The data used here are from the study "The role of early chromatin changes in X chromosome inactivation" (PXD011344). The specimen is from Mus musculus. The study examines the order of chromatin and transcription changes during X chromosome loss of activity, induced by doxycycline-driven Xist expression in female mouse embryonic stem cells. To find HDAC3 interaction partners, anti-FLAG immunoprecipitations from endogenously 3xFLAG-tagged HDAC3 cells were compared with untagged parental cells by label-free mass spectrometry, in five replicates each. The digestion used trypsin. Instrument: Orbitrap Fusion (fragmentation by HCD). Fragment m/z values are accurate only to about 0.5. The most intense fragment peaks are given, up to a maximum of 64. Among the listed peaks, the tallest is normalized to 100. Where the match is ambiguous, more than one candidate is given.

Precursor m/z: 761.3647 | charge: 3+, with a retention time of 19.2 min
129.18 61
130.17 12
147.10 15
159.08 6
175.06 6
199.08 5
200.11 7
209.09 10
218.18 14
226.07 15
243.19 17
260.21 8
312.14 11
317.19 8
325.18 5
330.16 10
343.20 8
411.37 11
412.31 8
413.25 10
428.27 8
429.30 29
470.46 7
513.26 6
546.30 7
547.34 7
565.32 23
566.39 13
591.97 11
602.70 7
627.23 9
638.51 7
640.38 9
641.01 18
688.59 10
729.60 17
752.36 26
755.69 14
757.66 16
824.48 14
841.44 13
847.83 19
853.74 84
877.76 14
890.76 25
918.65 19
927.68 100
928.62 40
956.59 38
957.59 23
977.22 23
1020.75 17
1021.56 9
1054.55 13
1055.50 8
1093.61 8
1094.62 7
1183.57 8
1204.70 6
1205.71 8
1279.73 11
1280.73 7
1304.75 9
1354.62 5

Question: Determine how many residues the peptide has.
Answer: Number of residues: 21.

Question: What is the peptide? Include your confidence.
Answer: NKSVPTVDSGNEDDDSSFKIK
Posterior probability: 99%

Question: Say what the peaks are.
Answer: 927.68 y17(2+) | 129.18 y1-H2O | 429.30 b4 | 977.22 y18(2+) | 918.65 y17-H2O(2+) | 243.19 b2 | 1020.75 y19(2+) | 147.10 y1 | 226.07 b2-NH3 | 824.48 y7 | 755.69 prec-H2O(3+) | 1054.55 y9 | 841.44 b8 | 411.37 b4-H2O | 312.14 b3-H2O or y5(2+) | 330.16 b3 | 640.38 y11-H2O(2+) | 1183.57 y10 | 1055.50 y9 13C | 260.21 y2 | 470.46 y8(2+) | 1354.62 y12

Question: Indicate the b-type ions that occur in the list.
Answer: b2, b3, b4 and b8.